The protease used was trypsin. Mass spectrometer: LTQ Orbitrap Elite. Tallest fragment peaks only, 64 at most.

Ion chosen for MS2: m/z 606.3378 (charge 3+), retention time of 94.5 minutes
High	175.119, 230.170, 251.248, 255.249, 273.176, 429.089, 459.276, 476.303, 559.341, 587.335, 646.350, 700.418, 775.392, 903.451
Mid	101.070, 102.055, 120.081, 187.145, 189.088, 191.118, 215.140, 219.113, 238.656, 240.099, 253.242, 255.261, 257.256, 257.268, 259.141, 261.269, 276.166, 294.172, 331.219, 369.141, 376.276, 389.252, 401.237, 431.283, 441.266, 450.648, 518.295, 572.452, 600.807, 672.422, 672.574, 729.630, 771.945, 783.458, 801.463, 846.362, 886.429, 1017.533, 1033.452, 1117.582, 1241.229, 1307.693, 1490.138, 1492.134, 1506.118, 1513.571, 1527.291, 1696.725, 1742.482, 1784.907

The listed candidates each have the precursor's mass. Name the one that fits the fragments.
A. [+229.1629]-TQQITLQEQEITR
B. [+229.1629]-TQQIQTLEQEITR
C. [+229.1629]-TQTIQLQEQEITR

A, that is, [+229.1629]-TQQITLQEQEITR. Matching b and y ions: 13 for A, 11 for B and 10 for C.

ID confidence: very strong
Interpreted peaks:
  101.070 imm. Q
  102.055 imm. E
  175.119 y1
  187.145 int IT-CO
  215.140 int IT
  230.170 tag ion
  259.141 y2-NH3
  276.166 y2
  331.219 b1
  389.252 y3
  431.283 a2
  441.266 b2-H2O
  459.276 b2
  518.295 y4
  559.341 a3
  587.335 b3
  646.350 y5
  672.422 a4
  700.418 b4
  775.392 y6
  783.458 b5-H2O
  801.463 b5
  886.429 y7-NH3
  903.451 y7
  1117.582 y9